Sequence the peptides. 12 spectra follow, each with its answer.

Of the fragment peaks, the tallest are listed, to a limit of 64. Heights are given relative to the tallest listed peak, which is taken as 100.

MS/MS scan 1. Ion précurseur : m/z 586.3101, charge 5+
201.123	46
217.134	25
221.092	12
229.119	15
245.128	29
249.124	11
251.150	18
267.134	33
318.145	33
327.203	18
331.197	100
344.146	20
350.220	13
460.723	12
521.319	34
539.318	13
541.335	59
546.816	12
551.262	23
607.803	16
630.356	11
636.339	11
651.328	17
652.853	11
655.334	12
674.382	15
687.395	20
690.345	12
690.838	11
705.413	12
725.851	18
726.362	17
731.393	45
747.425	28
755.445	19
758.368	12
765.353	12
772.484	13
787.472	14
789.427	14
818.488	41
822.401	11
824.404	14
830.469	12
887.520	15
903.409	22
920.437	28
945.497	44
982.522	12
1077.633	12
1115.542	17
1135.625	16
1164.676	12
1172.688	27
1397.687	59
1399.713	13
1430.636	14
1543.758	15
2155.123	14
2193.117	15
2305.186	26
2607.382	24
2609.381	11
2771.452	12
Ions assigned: y(3) +PSK 331.197, y(5) +PI 541.335, y(7) +VD 755.445, y(10) +PPK 1077.633, y(10)^2+ 539.318, y(11) +S 1164.676, y(14)^2+ +VMV 747.425, y(22)^3+ 789.427, y(26) 2771.452, b(15)-18^2+ 758.368, b(16)-17^2+ 824.404, b(21)-18 2155.123
Ranking:
- VGYGGQPIHGSPFHVMVSPPKVDPIPSK (prob. 90%)
Chemical formula: C135H207N35O36S

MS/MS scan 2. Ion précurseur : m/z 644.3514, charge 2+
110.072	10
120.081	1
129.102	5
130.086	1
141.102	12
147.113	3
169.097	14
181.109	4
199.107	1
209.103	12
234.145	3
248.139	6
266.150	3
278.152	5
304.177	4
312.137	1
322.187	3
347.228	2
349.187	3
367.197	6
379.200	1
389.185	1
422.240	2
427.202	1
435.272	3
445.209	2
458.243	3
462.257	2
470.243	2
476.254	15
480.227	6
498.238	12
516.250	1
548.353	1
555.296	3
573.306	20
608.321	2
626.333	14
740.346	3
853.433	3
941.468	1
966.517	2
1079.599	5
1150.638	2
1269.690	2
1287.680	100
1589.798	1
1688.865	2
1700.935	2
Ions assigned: y(7) 853.433, y(8) +L 966.517, y(9) +I 1079.599, y(10) +A 1150.638, b(2) +HA 209.103, b(3) +I 322.187, b(4) +L 435.272, b(3)-18 304.177, a(2) 181.109, immonium H 110.072
Ranking:
- HAILQAVHENR (prob. 90%)
Chemical formula: C55H90N20O16

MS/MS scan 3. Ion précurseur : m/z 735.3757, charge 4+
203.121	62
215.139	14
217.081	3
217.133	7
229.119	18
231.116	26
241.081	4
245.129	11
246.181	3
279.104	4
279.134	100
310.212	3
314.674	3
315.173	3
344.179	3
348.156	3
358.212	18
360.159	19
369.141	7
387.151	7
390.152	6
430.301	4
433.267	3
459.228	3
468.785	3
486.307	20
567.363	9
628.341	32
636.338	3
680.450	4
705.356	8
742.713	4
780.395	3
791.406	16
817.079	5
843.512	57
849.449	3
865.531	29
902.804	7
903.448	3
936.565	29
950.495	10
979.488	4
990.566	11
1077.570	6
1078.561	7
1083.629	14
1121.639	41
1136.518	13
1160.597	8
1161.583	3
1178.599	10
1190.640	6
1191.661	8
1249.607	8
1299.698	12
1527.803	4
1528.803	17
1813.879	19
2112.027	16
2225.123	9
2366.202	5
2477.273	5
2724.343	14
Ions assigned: y(10) 1136.518, y(11) +I 1249.607, y(16) 1813.879, y(19) +NAL 2112.027, y(20) +I 2225.123, y(24) 2724.343, b(2) +TI 215.139, b(3) +E 344.179, y(21)-18^2+ 1160.597
Ranking:
- TIEEQLINALHQAEVITDDAKEC[+57.0215]LGK (prob. 90%)
Chemical formula: C125H208N34O45S

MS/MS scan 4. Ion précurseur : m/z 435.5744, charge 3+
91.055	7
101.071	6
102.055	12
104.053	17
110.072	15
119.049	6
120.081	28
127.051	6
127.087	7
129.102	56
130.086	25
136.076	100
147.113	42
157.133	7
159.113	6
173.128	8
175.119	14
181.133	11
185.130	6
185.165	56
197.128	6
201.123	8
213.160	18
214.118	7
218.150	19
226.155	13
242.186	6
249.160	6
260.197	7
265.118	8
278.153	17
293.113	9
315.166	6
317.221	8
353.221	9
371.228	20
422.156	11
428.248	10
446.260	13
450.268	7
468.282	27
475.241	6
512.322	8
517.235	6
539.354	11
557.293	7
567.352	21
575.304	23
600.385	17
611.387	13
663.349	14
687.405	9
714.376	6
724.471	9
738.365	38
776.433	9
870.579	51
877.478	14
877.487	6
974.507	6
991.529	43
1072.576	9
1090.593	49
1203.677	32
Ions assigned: y(1) +K 147.113, y(2) +A 218.150, y(3) +V 317.221, y(3)^2+ 159.113, y(4) +E 446.260, y(5) +E 575.304, y(6) +Y 738.365, b(2) +KL 242.186, b(3) +E 371.228, b(4) +P 468.282, b(5) +V 567.352, y(1)-18 129.102, y(1)-17 130.086, y(2)-17 201.123, y(4)-18 428.248, y(5)-18 557.293, b(3)-18 353.221, b(4)-18 450.268, a(5) 539.354, int YEE 422.156, immonium E 102.055, immonium Y 136.076
Ranking:
- KLEPVYEEVAK (prob. 99%)
Chemical formula: C60H97N13O19

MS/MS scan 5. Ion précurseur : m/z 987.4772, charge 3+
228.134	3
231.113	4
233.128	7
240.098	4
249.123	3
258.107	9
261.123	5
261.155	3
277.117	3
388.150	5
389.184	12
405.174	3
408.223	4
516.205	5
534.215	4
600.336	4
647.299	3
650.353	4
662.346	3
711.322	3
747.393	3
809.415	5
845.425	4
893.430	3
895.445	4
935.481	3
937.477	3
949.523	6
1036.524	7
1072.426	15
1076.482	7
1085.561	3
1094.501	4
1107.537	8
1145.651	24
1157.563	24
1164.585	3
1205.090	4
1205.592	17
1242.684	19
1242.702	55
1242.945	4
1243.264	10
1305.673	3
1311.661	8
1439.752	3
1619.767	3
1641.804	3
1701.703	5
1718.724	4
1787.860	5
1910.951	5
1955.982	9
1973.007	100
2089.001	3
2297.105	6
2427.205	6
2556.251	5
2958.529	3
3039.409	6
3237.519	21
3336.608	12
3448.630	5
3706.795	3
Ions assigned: y(7) 949.523, y(9) +PV 1145.651, y(10) +P 1242.702, y(17) 2089.001, y(20)^2+ +PGA 1157.563, y(21) +I 2427.205, b(2) +EF 277.117, b(4) +EQ 534.215, b(5) +I 647.299, b(15) 1718.724, y(20)-17 2297.105, y(21)-18^2+ 1205.090, y(21)-17^2+ 1205.592, b(3)-18 388.150, b(4)-18 516.205, b(15)-17 1701.703, a(2) 249.123, int FEQ 405.174, int NPPV 408.223
Ranking:
- EFEQIPGAHGYQC[+57.0215]SNPPVFQC[+57.0215]LLLR (prob. 90%)
Chemical formula: C132H198N36O38S2

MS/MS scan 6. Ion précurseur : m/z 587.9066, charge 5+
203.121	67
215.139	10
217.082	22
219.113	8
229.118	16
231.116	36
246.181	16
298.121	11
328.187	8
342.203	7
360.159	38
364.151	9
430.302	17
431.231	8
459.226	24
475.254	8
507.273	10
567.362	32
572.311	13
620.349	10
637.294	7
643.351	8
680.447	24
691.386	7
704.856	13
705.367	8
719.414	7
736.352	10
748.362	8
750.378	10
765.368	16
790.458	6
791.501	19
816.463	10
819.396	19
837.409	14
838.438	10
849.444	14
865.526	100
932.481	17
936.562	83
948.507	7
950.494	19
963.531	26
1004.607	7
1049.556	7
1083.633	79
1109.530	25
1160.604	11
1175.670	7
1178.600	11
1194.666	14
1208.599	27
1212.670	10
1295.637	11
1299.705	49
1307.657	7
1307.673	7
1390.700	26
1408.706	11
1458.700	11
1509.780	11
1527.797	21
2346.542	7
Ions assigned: y(2) +VK 246.181, y(4) +AI 430.302, y(5) +H 567.362, y(6) +I 680.447, y(8) +GQ 865.526, y(9) +A 936.562, y(10) +F 1083.633, y(11) +E 1212.670, y(12) +S 1299.705, y(14) +PM 1527.797, b(2) +MV 231.116, b(3) +E 360.159, b(4) +V 459.226, b(5) +L 572.311, b(6) +A 643.351, b(10) 1109.530, b(11) +V 1208.599, b(12) +V 1307.673, b(13) +T 1408.706, b(13)^2+ 704.856, y(11)-18 1194.666, y(14)-18 1509.780, b(13)-18 1390.700, a(2) 203.121, a(4) 431.231, int SE 217.082, int FA 219.113, int VE 229.118, int VEV 328.187, int EVL 342.203, int SEF 364.151
Ranking:
- MVEVLAEEAHVVTPMSEFAGQIHAIVK (prob. 99%)
Chemical formula: C131H211N33O39S2

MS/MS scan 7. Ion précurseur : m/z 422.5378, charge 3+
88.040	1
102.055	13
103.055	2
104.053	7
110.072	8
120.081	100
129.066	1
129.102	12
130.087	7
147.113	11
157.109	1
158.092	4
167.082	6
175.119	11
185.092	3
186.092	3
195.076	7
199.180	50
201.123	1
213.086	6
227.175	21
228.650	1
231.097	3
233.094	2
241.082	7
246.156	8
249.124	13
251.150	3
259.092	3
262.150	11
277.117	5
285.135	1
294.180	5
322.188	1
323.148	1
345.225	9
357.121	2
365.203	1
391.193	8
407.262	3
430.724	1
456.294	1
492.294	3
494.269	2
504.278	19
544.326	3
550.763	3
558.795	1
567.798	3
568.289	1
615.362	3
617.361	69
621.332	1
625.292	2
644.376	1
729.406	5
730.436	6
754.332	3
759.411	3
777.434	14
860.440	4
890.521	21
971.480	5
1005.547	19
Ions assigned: y(1) +K 147.113, y(2) +F 294.180, y(3) +L 407.262, y(4) +H 544.326, y(5) +A 615.362, y(6) +N 729.406, y(6)^2+ 365.203, y(7) +M 860.440, y(7)^2+ 430.724, b(2) +FE 277.117, y(1)-18 129.102, y(1)-17 130.087, y(8)-18 971.480, y(9)-18^2+ 550.763, a(2) 249.124, int AHL 322.188, immonium E 102.055, immonium M 104.053, immonium H 110.072, immonium F 120.081
Ranking:
- FEEMNAHLFK (prob. 99%)
Chemical formula: C58H84N14O16S

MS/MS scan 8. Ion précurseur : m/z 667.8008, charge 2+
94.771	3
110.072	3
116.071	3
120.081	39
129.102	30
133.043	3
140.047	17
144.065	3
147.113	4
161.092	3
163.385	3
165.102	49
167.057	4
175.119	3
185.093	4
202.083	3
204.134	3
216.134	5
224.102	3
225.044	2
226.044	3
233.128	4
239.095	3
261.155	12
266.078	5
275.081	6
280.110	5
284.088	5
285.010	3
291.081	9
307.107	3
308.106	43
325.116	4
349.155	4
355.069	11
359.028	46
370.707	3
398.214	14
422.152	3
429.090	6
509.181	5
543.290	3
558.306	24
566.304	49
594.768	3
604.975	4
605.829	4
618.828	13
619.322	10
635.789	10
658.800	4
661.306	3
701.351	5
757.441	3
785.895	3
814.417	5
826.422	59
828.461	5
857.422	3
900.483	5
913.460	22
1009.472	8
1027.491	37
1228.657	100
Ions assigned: y(1) +K 147.113, y(2) +G 204.134, y(3) +G 261.155, y(4) +H 398.214, y(6) +PA 566.304, y(8) +PY 826.422, y(9) +S 913.460, y(10) +N 1027.491, b(2) +FC[+57.0215] 308.106, b(3) +N 422.152, b(4) +S 509.181, y(1)-18 129.102, a(2) 280.110, precursor-18^2+ 658.800, int SP 185.093, int NS 202.083, int C[+57.0215]N 275.081, immonium H 110.072, immonium F 120.081, immonium C(cam) 133.043
Ranking:
- FC[+57.0215]NSPYPAHGGK (prob. 99%)
Chemical formula: C59H83N17O17S

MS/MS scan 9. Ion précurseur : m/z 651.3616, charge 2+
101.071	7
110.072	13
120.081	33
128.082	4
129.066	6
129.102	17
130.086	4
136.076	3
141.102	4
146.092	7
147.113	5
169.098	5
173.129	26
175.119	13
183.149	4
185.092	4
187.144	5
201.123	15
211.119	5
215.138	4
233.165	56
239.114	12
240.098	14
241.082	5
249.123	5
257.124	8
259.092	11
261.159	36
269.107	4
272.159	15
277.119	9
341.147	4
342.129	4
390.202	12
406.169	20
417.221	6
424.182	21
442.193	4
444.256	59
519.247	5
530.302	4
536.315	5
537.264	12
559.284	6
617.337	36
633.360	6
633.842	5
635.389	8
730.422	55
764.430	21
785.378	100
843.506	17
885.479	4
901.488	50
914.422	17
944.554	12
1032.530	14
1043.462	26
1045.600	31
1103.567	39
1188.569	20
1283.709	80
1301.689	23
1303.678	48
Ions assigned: y(1) +R 175.119, y(3) +NQ 417.221, y(4) +L 530.302, y(5) +S 617.337, y(6) +I 730.422, y(7) +I 843.506, y(8) +T 944.554, y(9) +T 1045.600, b(2) +QQ 257.124, b(2)-18 239.114, b(2)-17 240.098, b(3)-17 341.147, b(4)-17 442.193, a(1) 101.071
Ranking:
- QQTTIISLNQR (prob. 99%)
Chemical formula: C54H96N18O19

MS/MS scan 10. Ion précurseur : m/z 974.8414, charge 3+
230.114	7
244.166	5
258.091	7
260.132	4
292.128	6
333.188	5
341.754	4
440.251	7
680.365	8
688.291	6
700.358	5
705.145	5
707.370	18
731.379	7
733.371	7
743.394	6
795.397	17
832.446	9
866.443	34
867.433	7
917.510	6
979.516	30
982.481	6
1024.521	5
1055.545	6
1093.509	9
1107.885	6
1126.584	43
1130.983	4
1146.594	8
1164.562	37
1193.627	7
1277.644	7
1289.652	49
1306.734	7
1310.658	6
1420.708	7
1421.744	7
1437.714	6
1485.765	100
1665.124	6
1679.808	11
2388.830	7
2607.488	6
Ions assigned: y(3) +SAR 333.188, y(6) +SFL 680.365, y(7) +D 795.397, y(8) +A 866.443, y(9) +I 979.516, y(10) +F 1126.584, y(11) +Y 1289.652, y(13) +PV 1485.765, y(13)^2+ 743.394, b(6) 707.370, b(8) +PI 917.510, b(10) +TQ 1146.594, b(12) +YQ 1437.714, b(12)-17 1420.708, b(18)-18^2+ 1055.545, int TQ 230.114, int QY 292.128, int PITQ 440.251
Ranking:
- TSVQKYPITQYQPVYFIADSFLSAR (prob. 90%)
Chemical formula: C137H204N32O39

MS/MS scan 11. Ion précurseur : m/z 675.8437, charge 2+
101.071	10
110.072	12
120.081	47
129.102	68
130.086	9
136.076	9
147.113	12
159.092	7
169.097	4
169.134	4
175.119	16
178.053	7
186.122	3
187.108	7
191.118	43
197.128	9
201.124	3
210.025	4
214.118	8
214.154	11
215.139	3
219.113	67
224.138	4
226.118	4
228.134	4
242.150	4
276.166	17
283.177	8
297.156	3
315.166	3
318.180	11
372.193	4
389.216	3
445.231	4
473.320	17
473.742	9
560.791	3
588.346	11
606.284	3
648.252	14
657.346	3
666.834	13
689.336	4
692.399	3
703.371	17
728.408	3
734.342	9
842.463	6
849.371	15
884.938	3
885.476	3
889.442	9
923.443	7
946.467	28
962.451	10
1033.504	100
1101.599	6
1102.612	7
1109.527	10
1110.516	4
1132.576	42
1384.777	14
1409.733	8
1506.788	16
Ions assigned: y(1) +R 175.119, y(4) +GKI 473.320, y(5) +D 588.346, y(6) +D 703.371, y(7) +W 889.442, y(7)^2+ 445.231, y(8) +G 946.467, y(8)^2+ 473.742, y(9) +S 1033.504, y(10) +V 1132.576, b(2) +AF 219.113, b(3) +V 318.180, a(2) 191.118, precursor-18^2+ 666.834, int VS-18 169.097, int GK 186.122, int VS 187.108, immonium F 120.081, immonium W 159.092
Ranking:
- AFVSGWDDGKIR (prob. 99%)
Chemical formula: C61H91N17O18

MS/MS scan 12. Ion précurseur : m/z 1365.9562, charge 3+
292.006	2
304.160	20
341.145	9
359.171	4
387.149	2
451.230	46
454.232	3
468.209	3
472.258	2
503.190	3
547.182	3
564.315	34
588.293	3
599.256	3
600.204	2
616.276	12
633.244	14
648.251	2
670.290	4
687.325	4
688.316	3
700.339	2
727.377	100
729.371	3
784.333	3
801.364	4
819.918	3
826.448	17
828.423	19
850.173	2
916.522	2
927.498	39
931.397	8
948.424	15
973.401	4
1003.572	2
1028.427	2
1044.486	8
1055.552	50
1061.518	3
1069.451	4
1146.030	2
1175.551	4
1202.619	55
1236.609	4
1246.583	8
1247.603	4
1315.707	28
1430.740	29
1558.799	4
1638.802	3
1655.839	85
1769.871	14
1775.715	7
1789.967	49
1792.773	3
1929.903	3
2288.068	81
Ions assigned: y(2) +ER 304.160, y(3) +F 451.230, y(4) +L 564.315, y(5) +Y 727.377, y(6) +V 826.448, y(7) +T 927.498, y(8) +Q 1055.552, y(9) +F 1202.619, y(10) +L 1315.707, y(11) +D 1430.740, y(12) +Q 1558.799, y(13) +P 1655.839, y(13)^2+ 828.423, y(14) +N 1769.871, y(15) +C[+57.0215] 1929.903, b(4) 503.190, b(5) +I 616.276, b(6) +A 687.325, b(7) +N 801.364, b(8) +F 948.424, b(9) +L 1061.518, b(10) +N 1175.551, b(11) +A 1246.583, b(15) 1792.773, y(13)-17 1638.802, y(13)-17^2+ 819.918, b(5)-17 599.256, b(6)-17 670.290, b(7)-17 784.333, b(8)-17 931.397, b(9)-17 1044.486, b(15)-17 1775.715, int PQD 341.145, int QEE 387.149, int PQDL 454.232, int C[+57.0215]QEE 547.182
Ranking:
- MQENIANFLNAC[+57.0215]QEEP[+15.9949]FNC[+57.0215]NPQDLFQTVYLFER (prob. 90%)
Chemical formula: C179H263N47O58S3

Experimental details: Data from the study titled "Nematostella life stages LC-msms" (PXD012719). The sample was obtained from Nematostella vectensis. The study compares proteomes, especially toxin abundances, across life stages of the sea anemone Nematostella vectensis. Unfertilized eggs (4 replicates) were re-run separately from other stages to avoid carry-over of abundant adult toxins, and one adult female sample was re-run for comparability with the earlier dataset. Digestion of the proteins employed trypsin. Instrument | Q Exactive. Note that fragments of known charge are reported as if singly charged.